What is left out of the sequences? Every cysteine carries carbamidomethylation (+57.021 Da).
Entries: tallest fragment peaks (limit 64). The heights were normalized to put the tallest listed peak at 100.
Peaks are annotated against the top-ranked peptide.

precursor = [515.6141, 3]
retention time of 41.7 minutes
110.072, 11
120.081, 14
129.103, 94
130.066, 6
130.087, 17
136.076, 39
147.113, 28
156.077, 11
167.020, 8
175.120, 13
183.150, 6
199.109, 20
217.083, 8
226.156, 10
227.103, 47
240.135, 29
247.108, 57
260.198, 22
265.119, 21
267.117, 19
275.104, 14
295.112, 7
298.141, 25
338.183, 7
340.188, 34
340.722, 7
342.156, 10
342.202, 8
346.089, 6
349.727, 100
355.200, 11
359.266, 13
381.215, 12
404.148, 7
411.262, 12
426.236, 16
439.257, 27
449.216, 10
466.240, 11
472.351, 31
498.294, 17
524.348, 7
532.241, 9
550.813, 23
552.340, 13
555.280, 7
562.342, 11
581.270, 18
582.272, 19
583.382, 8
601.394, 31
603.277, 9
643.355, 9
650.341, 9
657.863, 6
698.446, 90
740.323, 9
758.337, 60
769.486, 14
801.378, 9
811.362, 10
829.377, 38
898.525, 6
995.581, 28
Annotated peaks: y(1) +K 147.113 | y(2) +L 260.198 | y(3) +V 359.266 | y(4) +L 472.351 | y(5) +E 601.394 | y(6) +P 698.446 | y(6)^2 349.727 | y(7) +A 769.486 | y(8) +E 898.525 | y(9) +P 995.581 | y(9)^2 498.294 | y(10)^2 +K 562.342 | y(1)-18 129.103 | y(1)-17 130.087 | y(5)-18 583.382 | y(6)-18^2 340.722 | b(2)-18 275.104 | b(3)-18 404.148 | b(4)-18 532.241 | b(4)-17^2 267.117 | b(6)-18 758.337 | b(7)-18 829.377 | a(2) 265.119 | int. PE-28 199.109 | int. KP 226.156 | int. PE 227.103 | int. PEA 298.141 | int. PEL 340.188 | int. ELV 342.202 | int. EKP 355.200 | int. KPEA 426.236 | int. PELV 439.257 | int. PELVL 552.340 | Imm-Y 136.076
Best match: EYEKPEAPELVLK
Probability: 99%
Bonds covered: 10 of 12; From protein: Bifunctional 3'-phosphoadenosine 5'-phosphosulfate synthase 1 (PAPSS1, O43252); Taxon: Homo sapiens; Precursor neutral mass: 1543.820 Da; Order not fixed by the main ion series: E1-E3

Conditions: Sample: Homo sapiens. Ions fragmented via HCD.